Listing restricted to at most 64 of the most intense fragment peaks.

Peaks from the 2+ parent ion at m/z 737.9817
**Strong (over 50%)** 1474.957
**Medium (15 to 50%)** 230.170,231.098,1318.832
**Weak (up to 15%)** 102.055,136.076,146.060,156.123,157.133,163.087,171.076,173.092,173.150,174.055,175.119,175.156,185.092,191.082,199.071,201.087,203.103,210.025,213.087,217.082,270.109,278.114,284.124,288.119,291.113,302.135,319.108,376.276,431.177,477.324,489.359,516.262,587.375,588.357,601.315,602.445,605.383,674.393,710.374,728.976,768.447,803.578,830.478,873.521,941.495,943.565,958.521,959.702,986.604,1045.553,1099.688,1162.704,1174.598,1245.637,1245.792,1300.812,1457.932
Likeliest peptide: [TMT6plex]-GNDK[TMT6plex]LIK[TMT6plex], 25%
Observed mass: 1473.949 Da
Assignments: 230.170 [intact tag], 376.276 [y_1+], 489.359 [y_2+], 516.262 [b_3+], 602.445 [y_3+], 728.976 [p-H2O++], 873.521 [b_4+], 959.702 [y_4+], 986.604 [b_5+], 1099.688 [b_6+], 1474.957 [p+]

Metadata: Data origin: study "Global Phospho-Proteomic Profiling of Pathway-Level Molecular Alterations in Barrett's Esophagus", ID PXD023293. Biological source: Homo sapiens. Experimental condition: material: esophageal biopsy; multiplexed: Barrett's esophagus, paired adjacent normal and non-Barrett's control biopsies. Enzyme: trypsin. Which instrument? Q Exactive HF-X. Fragment peaks have been charge-reduced to 1+ wherever their charge could be determined.